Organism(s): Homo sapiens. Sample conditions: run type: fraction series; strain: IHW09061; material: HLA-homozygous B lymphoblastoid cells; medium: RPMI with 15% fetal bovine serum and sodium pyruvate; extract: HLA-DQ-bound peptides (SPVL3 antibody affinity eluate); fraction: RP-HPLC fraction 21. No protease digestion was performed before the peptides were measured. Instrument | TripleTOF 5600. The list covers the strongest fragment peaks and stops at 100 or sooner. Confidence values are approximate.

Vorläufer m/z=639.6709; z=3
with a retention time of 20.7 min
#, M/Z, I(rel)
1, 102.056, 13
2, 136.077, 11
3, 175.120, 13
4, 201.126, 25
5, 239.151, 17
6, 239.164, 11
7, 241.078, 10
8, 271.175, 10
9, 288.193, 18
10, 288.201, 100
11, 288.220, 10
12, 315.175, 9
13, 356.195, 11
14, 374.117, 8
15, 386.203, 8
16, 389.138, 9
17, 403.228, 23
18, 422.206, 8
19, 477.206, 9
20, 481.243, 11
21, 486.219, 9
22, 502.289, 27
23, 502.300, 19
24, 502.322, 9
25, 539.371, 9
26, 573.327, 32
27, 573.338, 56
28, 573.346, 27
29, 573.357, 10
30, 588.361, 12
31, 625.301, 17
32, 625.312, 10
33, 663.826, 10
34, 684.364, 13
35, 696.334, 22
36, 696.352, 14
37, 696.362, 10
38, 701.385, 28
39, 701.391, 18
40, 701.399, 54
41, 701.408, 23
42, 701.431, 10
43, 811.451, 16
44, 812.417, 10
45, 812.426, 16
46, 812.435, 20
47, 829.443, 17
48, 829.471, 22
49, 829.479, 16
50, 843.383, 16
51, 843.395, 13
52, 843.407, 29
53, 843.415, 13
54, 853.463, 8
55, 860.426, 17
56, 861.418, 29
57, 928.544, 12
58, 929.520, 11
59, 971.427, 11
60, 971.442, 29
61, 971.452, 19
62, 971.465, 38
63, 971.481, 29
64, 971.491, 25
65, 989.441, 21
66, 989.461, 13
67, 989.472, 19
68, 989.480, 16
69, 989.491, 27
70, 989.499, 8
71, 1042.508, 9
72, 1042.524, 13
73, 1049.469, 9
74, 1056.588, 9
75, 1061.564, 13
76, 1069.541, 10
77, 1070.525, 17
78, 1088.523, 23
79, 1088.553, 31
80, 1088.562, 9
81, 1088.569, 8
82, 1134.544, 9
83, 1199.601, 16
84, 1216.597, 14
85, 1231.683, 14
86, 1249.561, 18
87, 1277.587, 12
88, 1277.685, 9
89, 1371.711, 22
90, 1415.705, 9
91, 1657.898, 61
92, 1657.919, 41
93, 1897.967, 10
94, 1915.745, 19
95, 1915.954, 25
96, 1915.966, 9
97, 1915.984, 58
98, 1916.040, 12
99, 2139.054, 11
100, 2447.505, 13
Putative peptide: EEDLRAFQVQQAVDLR
How sure: 0.99
PTMs: none
Calculated monoisotopic mass: 1915.9752 Da
Mass error: +8.2 ppm
Matched intensity: 33%
Bond coverage: 10 of 15
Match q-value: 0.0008
Protein match: Bone morphogenetic protein 1 (BMP1, P13497)
Location: 60-75
Taxon: Homo sapiens
Annotation: a1 at 102.056, y1 at 175.120, b2-H2O at 241.078, y2-NH3 at 271.175, y2 at 288.201, QVQ internal at 356.195, b3 at 374.117, y3-NH3 at 386.203, y3 at 403.228, b7-H2O 2+ at 422.206, b8-H2O 2+ at 486.219, y4 at 502.300, y5 at 573.338, b5-H2O at 625.301, b11-H2O 2+ at 663.826, y6-NH3 at 684.364, b6-H2O at 696.334, y6 at 701.391, y7-H2O at 811.451, y7-NH3 at 812.426, y7 at 829.443, b7-H2O at 843.395, b7 at 861.418, y8 at 928.544, b8-H2O at 971.452, b8 at 989.472, y9 at 1056.588, b9-H2O at 1070.525, b9 at 1088.523, b10-NH3 at 1199.601, b10 at 1216.597, b12 at 1415.705